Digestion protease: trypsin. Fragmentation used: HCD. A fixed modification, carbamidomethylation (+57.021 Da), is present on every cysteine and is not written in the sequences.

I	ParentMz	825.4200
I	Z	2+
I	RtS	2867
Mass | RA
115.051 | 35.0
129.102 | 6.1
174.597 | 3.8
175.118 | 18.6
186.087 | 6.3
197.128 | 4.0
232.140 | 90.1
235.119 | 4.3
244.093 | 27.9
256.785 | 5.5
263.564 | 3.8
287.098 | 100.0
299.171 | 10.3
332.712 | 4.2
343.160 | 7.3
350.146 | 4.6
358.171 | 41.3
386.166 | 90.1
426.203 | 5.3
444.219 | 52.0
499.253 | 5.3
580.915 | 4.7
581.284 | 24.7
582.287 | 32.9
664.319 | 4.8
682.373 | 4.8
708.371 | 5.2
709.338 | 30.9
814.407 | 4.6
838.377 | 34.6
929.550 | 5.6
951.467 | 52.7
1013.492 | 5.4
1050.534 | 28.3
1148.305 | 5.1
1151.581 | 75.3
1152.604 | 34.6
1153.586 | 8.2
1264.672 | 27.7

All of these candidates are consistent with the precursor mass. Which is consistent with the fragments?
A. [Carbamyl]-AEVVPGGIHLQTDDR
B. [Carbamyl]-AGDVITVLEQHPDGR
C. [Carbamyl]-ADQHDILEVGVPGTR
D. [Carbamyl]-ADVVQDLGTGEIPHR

[Carbamyl]-AGDVITVLEQHPDGR, labeled B. Counting the matched b and y ions gives 5 for A, 15 for B, 2 for C and 3 for D.

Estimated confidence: 0.99
Matched peaks: 115.051 [b1], 175.118 [y1], 232.140 [y2], 235.119 [int(HP)], 287.098 [b3], 350.146 [int(HPD)], 358.171 [a4], 386.166 [b4], 426.203 [y4-H2O], 444.219 [y4], 499.253 [b5], 581.284 [y5], 582.287 [b6-H2O], 682.373 [y12 2+], 709.338 [y6], 838.377 [y7], 951.467 [y8], 1050.534 [y9], 1151.581 [y10], 1264.672 [y11]